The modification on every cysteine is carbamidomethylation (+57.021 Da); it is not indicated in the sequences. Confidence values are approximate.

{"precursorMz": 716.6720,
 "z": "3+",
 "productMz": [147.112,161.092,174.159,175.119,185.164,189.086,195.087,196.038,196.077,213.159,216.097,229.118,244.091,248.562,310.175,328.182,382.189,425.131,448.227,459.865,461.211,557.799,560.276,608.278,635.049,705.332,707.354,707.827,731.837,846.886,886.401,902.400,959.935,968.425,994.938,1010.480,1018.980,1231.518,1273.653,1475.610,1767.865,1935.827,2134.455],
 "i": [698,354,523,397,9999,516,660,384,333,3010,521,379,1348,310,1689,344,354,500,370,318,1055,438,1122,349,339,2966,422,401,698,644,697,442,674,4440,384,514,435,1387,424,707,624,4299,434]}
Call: LVDQTESEADRAQPFHGTF
Probability correct: 0.90
Could also be: -
PTMs: none | Formula: C93H138N26O33 | Error: +1.0 ppm | Matched intensity: 71% | Protein: Acetyl-CoA carboxylase (pod-2, H2L0M0) | Protein positions: 865-883 | Cleavage: one end was not made by the enzyme
Marked peaks: 185.164 -> a2+; 195.087 -> int. HG; 213.159 -> b2+; 216.097 -> int. DQ-CO; 244.091 -> int. DQ; 310.175 -> b3-H2O+; 328.182 -> b3+; 461.211 -> y4+; 608.278 -> y5+; 705.332 -> y6+; 731.837 -> y13++; 846.886 -> y15++; 886.401 -> y8-H2O+; 902.400 -> b8+; 968.425 -> y17++; 1935.827 -> y17+

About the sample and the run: Organism(s): Caenorhabditis elegans. The digest was prepared with trypsin. Instrument for these spectra: Q Exactive. Peaks come from MaxQuant's processed lists, in which most multiply charged fragments are given as 1+.